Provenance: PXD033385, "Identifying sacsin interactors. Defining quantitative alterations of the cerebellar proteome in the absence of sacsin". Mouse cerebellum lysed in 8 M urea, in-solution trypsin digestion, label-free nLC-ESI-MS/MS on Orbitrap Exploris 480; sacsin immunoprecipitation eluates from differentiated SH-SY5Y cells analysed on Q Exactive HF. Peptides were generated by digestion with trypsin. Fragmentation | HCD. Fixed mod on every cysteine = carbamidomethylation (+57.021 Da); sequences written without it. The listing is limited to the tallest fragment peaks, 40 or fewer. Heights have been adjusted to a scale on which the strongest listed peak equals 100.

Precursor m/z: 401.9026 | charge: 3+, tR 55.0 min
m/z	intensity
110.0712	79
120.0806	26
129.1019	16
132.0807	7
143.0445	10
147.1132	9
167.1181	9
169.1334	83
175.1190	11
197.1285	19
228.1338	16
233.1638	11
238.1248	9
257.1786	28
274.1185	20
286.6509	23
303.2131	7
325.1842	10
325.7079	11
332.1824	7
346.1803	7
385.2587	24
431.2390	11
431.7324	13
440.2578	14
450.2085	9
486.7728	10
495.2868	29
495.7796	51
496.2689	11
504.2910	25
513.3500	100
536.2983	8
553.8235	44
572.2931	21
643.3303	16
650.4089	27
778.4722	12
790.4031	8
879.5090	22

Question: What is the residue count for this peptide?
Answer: 10 residues.

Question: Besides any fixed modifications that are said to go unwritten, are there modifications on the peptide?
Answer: None.

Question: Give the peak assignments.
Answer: 147.1132: y1 +K, 303.2131: y2 +R, 513.3500: y4 +PI, 257.1786: y4^2+, 650.4089: y5 +H, 325.7079: y5^2+, 778.4722: y6 +Q, 879.5090: y7 +T, 440.2578: y7^2+, 504.2910: y8^2+ +Q, 553.8235: y9^2+ +V, 197.1285: b2 +PV, 325.1842: b3 +Q, 346.1803: b6^2+ +TQH, 129.1019: y1-H2O, 495.2868: y8-H2O^2+, 495.7796: y8-NH3^2+, 169.1334: a2, 228.1338: int. VQ, 110.0712: H immonium

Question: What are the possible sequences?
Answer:
  PVQTQHPIRK (near certain, 99%)

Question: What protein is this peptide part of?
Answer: Glucose-6-phosphate isomerase (GPI, P06744, Homo sapiens), residues 409 to 418; it is shared, with other genes numbering 2.

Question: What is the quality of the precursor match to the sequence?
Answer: By calculation the m/z is 401.9034, which means an error of -2.0 ppm.

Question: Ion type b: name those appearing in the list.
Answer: b2, b3 and b6.